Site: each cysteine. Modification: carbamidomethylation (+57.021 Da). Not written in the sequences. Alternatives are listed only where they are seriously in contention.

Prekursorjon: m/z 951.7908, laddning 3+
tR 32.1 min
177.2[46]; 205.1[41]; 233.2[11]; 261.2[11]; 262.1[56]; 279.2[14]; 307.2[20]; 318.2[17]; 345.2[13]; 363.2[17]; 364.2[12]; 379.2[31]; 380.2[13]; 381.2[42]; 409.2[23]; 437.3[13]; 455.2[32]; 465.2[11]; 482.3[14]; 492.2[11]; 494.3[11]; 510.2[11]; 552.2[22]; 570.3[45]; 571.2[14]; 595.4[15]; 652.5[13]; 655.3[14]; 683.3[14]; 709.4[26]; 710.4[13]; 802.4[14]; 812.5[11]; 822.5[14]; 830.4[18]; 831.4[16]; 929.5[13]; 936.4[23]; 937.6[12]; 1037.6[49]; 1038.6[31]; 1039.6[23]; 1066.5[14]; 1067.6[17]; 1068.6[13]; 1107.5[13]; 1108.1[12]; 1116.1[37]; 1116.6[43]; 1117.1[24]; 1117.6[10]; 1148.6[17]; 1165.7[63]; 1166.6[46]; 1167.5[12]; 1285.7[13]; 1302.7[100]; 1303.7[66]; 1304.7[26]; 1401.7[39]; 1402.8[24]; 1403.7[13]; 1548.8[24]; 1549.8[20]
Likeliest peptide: GFGFITPGGGGEDLFVHQTNINSEGFR
Estimated confidence: high
Other possibilities: none close
Calculated mass: 2852.3518 Da
Precursor mass error: -0.4 ppm
Matched peaks: 379.2 [y3+], 595.4 [y5+], 709.4 [y6+], 822.5 [y7+], 936.4 [y8+], 1037.6 [y9+], 1165.7 [y10+], 1302.7 [y11+], 1401.7 [y12+], 1548.8 [y13+], 655.3 [y17+++], 1067.6 [y20++], 1116.1 [y21++], 205.1 [b2+], 262.1 [b3+], 409.2 [b4+], 1148.6 [y10-NH3+], 1285.7 [y11-NH3+], 177.2 [a2+], 381.2 [a4+], 494.3 [a5+], 710.4 [y6+ 13C], 937.6 [y8+ 13C], 1038.6 [y9+ 13C], 1303.7 [y11+ 13C], 1402.8 [y12+ 13C], 1549.8 [y13+ 13C]

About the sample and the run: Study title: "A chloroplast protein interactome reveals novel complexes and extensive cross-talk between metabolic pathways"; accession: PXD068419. The sample material stems from Chlamydomonas reinhardtii. Conditions of this sample: material: cells; genotype: expressing Venus-3xFLAG-tagged chloroplast protein; treatment: anti-FLAG affinity purification; medium: TP medium, air bubbling, 150 umol photons m-2 s-1 light; extract: FLAG pull-down eluate, in-gel tryptic digest. The sample was digested using trypsin. Instrument: Orbitrap Fusion Lumos. Fragment tolerance: 0.5 m/z.